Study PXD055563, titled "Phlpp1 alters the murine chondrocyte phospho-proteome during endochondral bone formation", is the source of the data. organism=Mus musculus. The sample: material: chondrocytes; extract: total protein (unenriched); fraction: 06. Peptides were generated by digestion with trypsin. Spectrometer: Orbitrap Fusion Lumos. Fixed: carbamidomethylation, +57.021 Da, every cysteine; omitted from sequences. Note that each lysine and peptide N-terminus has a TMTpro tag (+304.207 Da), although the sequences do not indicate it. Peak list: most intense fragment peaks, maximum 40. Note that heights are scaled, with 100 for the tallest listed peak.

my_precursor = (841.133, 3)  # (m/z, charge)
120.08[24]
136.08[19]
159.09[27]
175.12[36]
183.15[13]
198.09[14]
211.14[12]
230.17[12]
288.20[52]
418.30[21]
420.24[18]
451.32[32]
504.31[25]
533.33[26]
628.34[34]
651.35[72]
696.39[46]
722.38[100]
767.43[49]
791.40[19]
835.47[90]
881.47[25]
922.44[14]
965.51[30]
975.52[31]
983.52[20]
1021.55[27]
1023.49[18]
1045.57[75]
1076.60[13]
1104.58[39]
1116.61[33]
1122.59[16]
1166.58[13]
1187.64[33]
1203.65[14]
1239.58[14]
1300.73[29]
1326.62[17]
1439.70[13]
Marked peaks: 175.12 (y1 +R); 288.20 (y2 +L); 1045.57 (y9); 1116.61 (y10 +A); 1187.64 (y11 +A); 1300.73 (y12 +L); 504.31 (b2 +AQ); 651.35 (b3 +M(ox)); 722.38 (b4 +A); 835.47 (b5 +L); 1021.55 (b6 +W); 1122.59 (b7 +T); 1104.58 (b7-H2O); 1203.65 (b8-H2O); 183.15 (internal PL-CO); 211.14 (internal PL); 159.09 (Imm-W)
Ranking:
#1 AQM(ox)ALWTVLAAPLLMSTDLR, 0.99
PTMs: oxidation on M3
Chemical formula: C107[13C]7H190N26[15N]2O31S2
Share of listed intensity explained: 57%
Backbone bonds with an ion: 12 of 19
Neutral mass: 2520.377 Da
Order not fixed by the main ion series: A1-Q2, P12-D18